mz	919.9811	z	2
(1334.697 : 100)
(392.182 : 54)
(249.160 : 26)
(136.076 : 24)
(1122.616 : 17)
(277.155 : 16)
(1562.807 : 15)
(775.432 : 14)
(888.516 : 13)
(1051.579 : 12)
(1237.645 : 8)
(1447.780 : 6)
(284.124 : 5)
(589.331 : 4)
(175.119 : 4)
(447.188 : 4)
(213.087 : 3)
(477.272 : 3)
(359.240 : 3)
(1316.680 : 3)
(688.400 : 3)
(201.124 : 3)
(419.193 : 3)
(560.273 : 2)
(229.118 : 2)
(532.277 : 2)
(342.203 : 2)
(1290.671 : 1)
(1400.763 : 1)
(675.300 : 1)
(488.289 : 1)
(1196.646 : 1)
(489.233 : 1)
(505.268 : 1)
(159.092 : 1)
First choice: YIDLPDAYLSVTEALR (almost certain, 99%)
Formula: C84H131N19O27 | Error: +0.8 ppm | Backbone bonds with an ion: 12 of 15 | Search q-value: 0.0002 | Taxon: Streptomyces rimosus | Observed mass: 1837.948 Da
What each peak is: 136.076 = immonium Y | 175.119 = y_1 | 201.124 = internal LS | 213.087 = internal PD | 229.118 = internal ID | 249.160 = a_2 | 277.155 = b_2 | 284.124 = internal PDA | 342.203 = internal IDL | 359.240 = y_3 | 392.182 = b_3 | 447.188 = internal PDAY | 477.272 = a_4 | 505.268 = b_4 | 560.273 = internal PDAYL | 589.331 = y_5 | 688.400 = y_6 | 775.432 = y_7 | 888.516 = y_8 | 1051.579 = y_9 | 1122.616 = y_10 | 1237.645 = y_11 | 1316.680 = y_12-18 | 1334.697 = y_12 | 1447.780 = y_13 | 1562.807 = y_14

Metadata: In terms of species, the sample is from Streptomyces rimosus subsp. rimosus. The sample: material: cells. The peptides result from digestion with trypsin. The mass spectrometer used for acquisition was Q Exactive HF. Fragment peaks have been charge-reduced to 1+ wherever their charge could be determined.